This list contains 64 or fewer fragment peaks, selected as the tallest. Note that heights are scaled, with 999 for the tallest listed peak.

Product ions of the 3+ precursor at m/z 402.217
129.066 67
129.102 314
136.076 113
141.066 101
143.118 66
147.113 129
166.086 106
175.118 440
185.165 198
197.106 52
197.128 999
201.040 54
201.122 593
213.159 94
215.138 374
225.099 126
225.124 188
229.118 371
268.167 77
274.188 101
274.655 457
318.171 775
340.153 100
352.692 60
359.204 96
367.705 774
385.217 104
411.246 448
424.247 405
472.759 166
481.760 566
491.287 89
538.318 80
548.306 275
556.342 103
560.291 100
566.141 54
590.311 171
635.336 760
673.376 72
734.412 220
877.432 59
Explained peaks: 175.118 y1, 274.188 y2, 411.246 y3, 548.306 y4, 274.655 y4^2, 635.336 y5, 318.171 y5^2, 367.705 y6^2, 424.247 y7^2, 481.760 y8^2, 359.204 y9^3, 472.759 y8-H2O^2, 225.124 b2-H2O, 340.153 b3-H2O, 215.138 a2, 185.165 internal-LV-CO, 201.122 internal-LD-CO, 213.159 internal-LV, 225.099 internal-SH, 229.118 internal-LD
Candidates, best first:
1) ELDLVSHHVR [confident, 99%]
Calculated monoisotopic mass: 1203.6360 Da
Matched intensity: 70%
Cleavages seen: 9 of 9
Stretches of unproven order: none

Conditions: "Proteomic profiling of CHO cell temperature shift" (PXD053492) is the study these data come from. In terms of species, the sample is from Cricetulus griseus. The sample: strain: CHO-K1 (monoclonal antibody producing); material: cells; medium: SFM-II; treatment: temperature shift to 31 °C. Digestion: trypsin. The mass spectrometer used was Orbitrap Eclipse, with HCD as the fragmentation method.